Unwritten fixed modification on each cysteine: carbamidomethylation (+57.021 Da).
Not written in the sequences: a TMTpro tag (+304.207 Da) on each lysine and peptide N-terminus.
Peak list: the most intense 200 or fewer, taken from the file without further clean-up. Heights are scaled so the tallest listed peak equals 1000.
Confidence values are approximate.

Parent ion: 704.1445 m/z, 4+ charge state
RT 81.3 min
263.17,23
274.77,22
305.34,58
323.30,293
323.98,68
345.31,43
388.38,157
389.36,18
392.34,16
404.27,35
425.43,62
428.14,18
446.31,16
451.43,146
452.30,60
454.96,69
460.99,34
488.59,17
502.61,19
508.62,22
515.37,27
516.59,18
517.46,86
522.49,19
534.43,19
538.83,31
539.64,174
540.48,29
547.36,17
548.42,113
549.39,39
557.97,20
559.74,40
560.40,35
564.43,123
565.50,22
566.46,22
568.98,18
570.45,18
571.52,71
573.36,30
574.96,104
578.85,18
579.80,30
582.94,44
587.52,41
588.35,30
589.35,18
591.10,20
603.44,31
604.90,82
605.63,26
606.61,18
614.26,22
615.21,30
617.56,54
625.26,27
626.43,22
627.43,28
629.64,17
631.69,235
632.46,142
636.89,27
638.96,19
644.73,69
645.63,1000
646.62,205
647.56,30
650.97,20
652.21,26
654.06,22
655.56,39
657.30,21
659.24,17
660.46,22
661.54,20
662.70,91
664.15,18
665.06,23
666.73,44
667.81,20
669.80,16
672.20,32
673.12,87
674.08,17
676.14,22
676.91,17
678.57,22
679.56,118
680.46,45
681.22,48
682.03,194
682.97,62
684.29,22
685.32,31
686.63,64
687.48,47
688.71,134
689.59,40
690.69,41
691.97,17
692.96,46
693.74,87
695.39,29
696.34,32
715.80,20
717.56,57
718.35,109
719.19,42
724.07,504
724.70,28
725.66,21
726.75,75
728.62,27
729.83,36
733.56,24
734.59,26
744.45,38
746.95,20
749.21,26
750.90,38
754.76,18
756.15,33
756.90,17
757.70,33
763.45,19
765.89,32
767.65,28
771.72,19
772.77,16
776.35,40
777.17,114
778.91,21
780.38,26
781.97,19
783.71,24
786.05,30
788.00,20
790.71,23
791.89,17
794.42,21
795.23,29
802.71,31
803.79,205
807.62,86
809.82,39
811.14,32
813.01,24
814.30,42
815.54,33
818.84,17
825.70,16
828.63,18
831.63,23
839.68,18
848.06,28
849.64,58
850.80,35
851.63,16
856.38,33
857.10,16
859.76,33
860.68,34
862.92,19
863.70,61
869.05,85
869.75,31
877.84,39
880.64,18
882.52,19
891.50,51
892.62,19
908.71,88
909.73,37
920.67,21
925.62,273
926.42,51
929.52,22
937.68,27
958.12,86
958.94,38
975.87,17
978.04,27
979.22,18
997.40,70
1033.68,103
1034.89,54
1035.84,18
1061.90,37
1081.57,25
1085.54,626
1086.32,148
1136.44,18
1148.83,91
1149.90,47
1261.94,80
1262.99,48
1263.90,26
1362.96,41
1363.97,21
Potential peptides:
1. SLGGDEGLDITQDMKPPK [very high]
Calculated monoisotopic mass: 2812.5462 Da
Bonds covered: 12 of 17
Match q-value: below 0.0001
Protein match: DNA replication complex GINS protein PSF1 (GINS1, Q14691)
Species: Homo sapiens
Neutral mass: 2812.549 Da
Residues the ladder does not order: S1-D5, E6-G7
Marked peaks: 323.30 y3++; 451.43 y1; 452.30 y1 13C; 517.46 b8++; 539.64 y4++; 548.42 y2; 549.39 y2 13C; 574.96 b9++; 604.90 y5++; 631.69 b10++; 645.63 y3; 646.62 y3 13C; 662.70 y6++; 673.12 b11-H2O++; 682.03 b11++; 734.59 b5; 777.17 y8++; 803.79 b13++; 869.05 b14++; 920.67 b7; 1033.68 b8; 1085.54 b15++; 1148.83 b9; 1149.90 b9 13C; 1261.94 b10; 1262.99 b10 13C

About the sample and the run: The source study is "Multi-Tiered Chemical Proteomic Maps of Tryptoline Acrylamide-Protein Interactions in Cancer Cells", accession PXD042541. The sample originates from Homo sapiens. Sample conditions: strain: Ramos; material: cells. Cleaved with trypsin. The experiment used CID for fragmentation. Low-resolution MS/MS; allow 0.5 m/z on fragment masses.